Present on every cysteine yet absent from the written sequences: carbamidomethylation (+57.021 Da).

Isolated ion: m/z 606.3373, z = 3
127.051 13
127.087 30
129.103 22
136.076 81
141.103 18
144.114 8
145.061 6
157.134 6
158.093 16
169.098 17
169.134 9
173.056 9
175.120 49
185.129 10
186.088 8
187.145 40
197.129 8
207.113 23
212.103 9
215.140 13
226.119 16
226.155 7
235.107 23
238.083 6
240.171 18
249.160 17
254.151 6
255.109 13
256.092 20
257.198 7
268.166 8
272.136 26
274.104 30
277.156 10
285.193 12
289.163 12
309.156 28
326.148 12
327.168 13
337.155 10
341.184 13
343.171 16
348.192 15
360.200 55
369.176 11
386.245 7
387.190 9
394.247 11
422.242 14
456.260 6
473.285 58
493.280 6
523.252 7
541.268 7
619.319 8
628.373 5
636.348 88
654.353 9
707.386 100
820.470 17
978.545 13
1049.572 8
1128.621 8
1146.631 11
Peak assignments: {"y1": 175.120, "y2": 289.163, "y3": 360.200, "y4": 473.285, "y5": 636.348, "y6": 707.386, "y7": 820.470, "y9": 978.545, "y10": 1049.572, "y11": 1146.631, "b2": 173.056, "b3": 274.104, "b4": 387.190, "y1-NH3": 158.093, "y2-NH3": 272.136, "y3-NH3": 343.171, "y4-NH3": 456.260, "y5-NH3": 619.319, "y11-H2O": 1128.621, "b3-H2O": 256.092, "b4-H2O": 369.176, "b5-NH3": 541.268, "b6-NH3": 654.353, "a2": 145.061, "internal-PA-CO": 141.103, "internal-IA-CO": 157.134, "internal-PA": 169.098, "internal-IA": 185.129, "internal-AN": 186.088, "internal-TI-CO": 187.145, "internal-TI-H2O": 197.129, "internal-AY-CO": 207.113, "internal-TI": 215.140, "internal-PAG": 226.119, "internal-AY": 235.107, "internal-YL-CO": 249.160, "internal-IK[Carbamyl]-CO": 257.198, "internal-YL": 277.156, "internal-IK[Carbamyl]": 285.193, "internal-PAGT": 327.168, "internal-IAY": 348.192, "imm. Y": 136.076}
Assignment: GDTIK[Carbamyl]LPAGTIAYLANR - 90%
PTMs: carbamylation on K5; Monoisotopic mass: 1815.9843 Da

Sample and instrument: The digesting enzyme was trypsin. Precursor fragmentation: HCD.